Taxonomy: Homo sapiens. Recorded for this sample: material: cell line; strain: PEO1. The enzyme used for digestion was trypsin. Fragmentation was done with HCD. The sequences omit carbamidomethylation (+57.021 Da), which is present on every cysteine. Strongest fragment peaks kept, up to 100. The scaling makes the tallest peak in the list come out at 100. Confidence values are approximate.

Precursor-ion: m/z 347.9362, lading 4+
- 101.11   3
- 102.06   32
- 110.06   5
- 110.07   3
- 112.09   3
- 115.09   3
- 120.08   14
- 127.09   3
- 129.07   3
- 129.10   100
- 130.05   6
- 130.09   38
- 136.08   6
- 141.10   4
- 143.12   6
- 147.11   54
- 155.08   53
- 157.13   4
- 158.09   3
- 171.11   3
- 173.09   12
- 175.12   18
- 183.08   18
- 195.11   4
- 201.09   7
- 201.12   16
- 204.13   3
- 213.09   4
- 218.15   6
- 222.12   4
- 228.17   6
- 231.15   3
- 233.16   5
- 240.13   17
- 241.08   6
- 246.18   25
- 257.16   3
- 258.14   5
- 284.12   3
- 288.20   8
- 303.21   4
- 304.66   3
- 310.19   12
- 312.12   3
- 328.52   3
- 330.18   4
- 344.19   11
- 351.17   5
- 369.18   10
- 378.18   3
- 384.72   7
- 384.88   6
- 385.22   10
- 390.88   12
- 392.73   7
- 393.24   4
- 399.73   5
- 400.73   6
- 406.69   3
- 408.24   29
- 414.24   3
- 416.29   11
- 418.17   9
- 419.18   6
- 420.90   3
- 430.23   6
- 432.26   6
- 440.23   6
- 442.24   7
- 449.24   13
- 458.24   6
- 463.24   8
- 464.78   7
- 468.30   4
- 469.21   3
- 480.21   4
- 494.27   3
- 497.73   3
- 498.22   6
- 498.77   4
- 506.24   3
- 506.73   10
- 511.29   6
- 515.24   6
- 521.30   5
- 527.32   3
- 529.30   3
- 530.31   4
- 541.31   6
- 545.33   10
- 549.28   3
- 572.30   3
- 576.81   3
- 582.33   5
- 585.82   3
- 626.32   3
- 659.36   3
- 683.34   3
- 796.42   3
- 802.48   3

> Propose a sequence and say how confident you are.
- EAEEKEKEGIVK [confident, 99%]

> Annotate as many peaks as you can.
101.11 is imm. K, 102.06 is a1, 129.10 is y1-H2O, 130.09 is y1-NH3, 147.11 is y1, 173.09 is a2, 183.08 is b2-H2O, 201.09 is b2, 228.17 is y2-H2O, 246.18 is y2, 312.12 is b3-H2O, 392.73 is y7-H2O++, 416.29 is y4, 506.73 is b9-H2O++, 521.30 is y9-H2O++, 527.32 is y5-H2O, 530.31 is y9++, 545.33 is y5, 585.82 is y10-H2O++